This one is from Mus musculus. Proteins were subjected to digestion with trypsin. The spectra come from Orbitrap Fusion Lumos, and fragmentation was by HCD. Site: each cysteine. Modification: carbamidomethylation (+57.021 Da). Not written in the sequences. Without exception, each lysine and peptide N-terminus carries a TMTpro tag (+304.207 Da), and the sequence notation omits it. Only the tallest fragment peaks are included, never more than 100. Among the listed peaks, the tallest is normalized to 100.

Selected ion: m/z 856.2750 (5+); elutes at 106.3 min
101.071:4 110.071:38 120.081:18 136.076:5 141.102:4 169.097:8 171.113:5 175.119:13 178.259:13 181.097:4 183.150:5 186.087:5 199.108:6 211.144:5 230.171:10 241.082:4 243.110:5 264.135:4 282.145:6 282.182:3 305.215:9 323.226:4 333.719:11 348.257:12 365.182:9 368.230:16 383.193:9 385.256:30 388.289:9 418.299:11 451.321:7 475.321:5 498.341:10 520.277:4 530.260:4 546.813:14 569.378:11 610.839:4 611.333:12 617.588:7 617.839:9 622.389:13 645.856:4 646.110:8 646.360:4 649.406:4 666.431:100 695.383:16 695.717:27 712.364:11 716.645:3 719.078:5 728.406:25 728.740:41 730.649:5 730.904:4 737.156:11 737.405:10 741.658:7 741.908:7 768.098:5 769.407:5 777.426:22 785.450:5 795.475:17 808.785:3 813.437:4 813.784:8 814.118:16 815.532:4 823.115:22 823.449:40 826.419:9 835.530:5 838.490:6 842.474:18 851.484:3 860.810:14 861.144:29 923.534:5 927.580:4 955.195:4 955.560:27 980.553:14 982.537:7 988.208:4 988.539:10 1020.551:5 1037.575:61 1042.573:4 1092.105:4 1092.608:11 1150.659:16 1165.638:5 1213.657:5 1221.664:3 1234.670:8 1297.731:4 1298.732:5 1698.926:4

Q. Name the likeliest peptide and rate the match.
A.
  LGFYGLHESDLDKVFHLPTTTFIGGQEPALPLR (99%)

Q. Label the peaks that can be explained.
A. 101.071 -> imm Q | 110.071 -> imm H | 120.081 -> imm F | 136.076 -> imm Y | 141.102 -> internal PA-CO | 169.097 -> internal PA | 171.113 -> internal GL | 175.119 -> y1+ | 181.097 -> internal PT-H2O | 183.150 -> internal LP-CO | 186.087 -> internal GQ | 199.108 -> internal PT | 211.144 -> internal LP | 243.110 -> internal GGQ | 282.182 -> internal PAL | 305.215 -> intact tag | 333.719 -> y6++ | 368.230 -> y3-NH3+ | 385.256 -> y3+ | 418.299 -> b1+ | 475.321 -> b2+ | 498.341 -> y4+ | 546.813 -> b7++ | 569.378 -> y5+ | 611.333 -> b8++ | 622.389 -> b3+ | 649.406 -> y6-NH3+ | 666.431 -> y6+ | 695.383 -> b13+++ | 695.717 -> b13+++ isotope | 712.364 -> b10++ | 728.406 -> b14+++ | 728.740 -> b14+++ isotope | 741.908 -> y14-NH3++ | 777.426 -> b15+++ | 785.450 -> b4+ | 795.475 -> y7+ | 823.115 -> b16+++ | 823.449 -> b16+++ isotope | 826.419 -> b12++ | 842.474 -> b5+ | 860.810 -> b17+++ | 861.144 -> b17+++ isotope | 923.534 -> y8+ | 955.560 -> b6+ | 980.553 -> y9+ | 1020.551 -> y10-NH3+ | 1037.575 -> y10+ | 1042.573 -> b13++ | 1092.105 -> b14++ | 1092.608 -> b14++ isotope | 1150.659 -> y11+ | 1165.638 -> b15++ | 1221.664 -> b8+ | 1297.731 -> y12+ | 1298.732 -> y12+ isotope

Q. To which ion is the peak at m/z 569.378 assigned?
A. The ion at m/z 569.378 is y5+, corresponding to the last 5 residues (ALPLR), charge 1+.

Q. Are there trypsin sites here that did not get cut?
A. 1, C-terminal to K13.